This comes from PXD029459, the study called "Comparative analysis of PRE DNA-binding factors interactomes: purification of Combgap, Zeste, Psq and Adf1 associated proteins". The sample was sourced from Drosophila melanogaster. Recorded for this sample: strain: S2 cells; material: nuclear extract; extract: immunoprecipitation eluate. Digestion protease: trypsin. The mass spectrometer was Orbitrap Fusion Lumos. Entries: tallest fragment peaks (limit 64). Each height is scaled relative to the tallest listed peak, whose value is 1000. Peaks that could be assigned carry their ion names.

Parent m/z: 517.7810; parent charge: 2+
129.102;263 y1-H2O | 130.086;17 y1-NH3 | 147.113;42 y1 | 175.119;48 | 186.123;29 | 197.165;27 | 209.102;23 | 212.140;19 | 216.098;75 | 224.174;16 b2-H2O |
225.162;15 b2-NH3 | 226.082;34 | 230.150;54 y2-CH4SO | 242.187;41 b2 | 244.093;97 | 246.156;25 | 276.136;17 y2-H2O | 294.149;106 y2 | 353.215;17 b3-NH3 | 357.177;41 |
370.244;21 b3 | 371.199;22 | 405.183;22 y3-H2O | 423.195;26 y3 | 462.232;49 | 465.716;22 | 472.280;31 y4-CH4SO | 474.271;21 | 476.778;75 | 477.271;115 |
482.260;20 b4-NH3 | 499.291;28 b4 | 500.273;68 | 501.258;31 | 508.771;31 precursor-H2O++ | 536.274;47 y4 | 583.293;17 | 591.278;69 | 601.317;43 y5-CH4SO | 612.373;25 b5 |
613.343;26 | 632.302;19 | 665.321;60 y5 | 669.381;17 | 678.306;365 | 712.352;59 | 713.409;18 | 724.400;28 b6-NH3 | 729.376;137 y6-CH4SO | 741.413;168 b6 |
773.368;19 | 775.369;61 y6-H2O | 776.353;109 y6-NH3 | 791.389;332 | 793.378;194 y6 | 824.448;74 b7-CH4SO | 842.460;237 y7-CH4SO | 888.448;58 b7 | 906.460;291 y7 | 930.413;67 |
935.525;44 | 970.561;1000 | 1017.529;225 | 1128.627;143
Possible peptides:
1. KLQELEM(ox)K [high]
Modifications: oxidation on M7; Chemical formula: C44H79N11O15S; Calculated mass: 1033.5478 Da; Precursor error: -0.3 ppm; Share of listed intensity explained: 41%; Cleavages seen: 7 of 7; Protein: LP18708p (nocte, Q9W2U7); Measured neutral mass: 1033.547 Da; Order not shown by the fragments: none
Likely interfering peptide: NELSESEAR/2 at m/z 517.74, with y1 175.119, b2 244.093, y2 246.156, b3 357.177, y4 462.232, y5 591.278, y6 678.306, y7 791.389